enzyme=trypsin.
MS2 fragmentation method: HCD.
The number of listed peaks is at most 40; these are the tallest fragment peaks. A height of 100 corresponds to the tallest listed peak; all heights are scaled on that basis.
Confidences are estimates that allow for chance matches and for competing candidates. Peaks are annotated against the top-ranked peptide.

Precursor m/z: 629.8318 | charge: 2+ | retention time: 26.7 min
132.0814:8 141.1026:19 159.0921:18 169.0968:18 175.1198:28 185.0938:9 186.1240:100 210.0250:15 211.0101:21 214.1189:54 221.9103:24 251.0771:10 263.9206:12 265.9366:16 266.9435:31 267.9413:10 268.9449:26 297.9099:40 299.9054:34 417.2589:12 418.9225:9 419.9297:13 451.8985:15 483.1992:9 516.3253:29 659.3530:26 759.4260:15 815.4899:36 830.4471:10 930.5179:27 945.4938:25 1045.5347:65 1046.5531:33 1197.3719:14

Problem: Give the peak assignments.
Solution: 186.12: a2 | 1045.53: y8 | 214.12: b2 | 815.49: y6 | 516.33: y4 | 175.12: y1 | 930.52: y7 | 159.09: imm(W) | 417.26: y3

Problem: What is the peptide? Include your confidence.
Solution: NVDDWIVNKR
Confidence in the match: 99%

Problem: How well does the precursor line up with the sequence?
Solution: Calculated m/z: 629.8306; error: +2.0 ppm.